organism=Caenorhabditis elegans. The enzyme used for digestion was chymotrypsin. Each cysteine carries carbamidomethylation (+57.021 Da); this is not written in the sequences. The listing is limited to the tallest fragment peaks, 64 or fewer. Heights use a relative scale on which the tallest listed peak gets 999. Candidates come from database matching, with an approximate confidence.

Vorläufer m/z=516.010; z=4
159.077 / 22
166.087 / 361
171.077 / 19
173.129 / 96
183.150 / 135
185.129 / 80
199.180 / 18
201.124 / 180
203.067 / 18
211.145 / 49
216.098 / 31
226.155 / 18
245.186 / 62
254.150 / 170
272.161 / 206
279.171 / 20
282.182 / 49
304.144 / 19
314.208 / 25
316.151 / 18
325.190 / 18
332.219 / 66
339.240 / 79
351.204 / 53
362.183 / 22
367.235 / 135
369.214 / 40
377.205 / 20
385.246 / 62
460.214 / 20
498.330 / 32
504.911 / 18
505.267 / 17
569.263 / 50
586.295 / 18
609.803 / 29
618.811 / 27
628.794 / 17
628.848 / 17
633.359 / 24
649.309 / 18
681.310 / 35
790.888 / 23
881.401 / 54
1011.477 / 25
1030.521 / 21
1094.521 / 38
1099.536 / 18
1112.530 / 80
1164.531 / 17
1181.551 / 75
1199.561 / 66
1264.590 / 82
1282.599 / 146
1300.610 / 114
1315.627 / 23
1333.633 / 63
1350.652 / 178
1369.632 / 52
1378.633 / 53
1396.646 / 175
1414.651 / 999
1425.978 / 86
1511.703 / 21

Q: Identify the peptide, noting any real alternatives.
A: RM(+15.99)HQKGQETSTNPIASIF
Match probability: 0.99

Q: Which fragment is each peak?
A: 1414.651 (b12), 166.087 (y1), 272.161 (internal IAS), 201.124 (internal SI), 1350.652 (b12-CH4SO), 1396.646 (b12-H2O), 254.150 (internal IAS-H2O), 1282.599 (b11-H2O), 183.150 (internal PI-CO), 1300.610 (b11), 173.129 (internal SI-CO), 185.129 (internal IA), 1112.530 (b9), 1181.551 (b10-H2O), 1199.561 (b10), 385.246 (internal IASI), 569.263 (b4), 282.182 (internal PIA), 211.145 (internal PI), 369.214 (internal PIAS), 1094.521 (b9-H2O), 216.098 (internal TN), 1011.477 (b8), 633.359 (b5-CH4SO), 159.077 (internal AS), 1511.703 (b13), 279.171 (y2), 377.205 (b3-CH4SO), 304.144 (b2), 325.190 (internal NPI), 505.267 (b4-CH4SO)

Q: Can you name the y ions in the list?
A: y1 and y2.

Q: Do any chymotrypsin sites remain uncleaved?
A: No, none.

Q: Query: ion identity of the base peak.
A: The peak at m/z 1414.651 belongs to b12, i.e. the first 12 residues (RMHQKGQETSTN), charge 1+.

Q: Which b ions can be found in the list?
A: b2, b4, b8, b9, b10, b11, b12 and b13.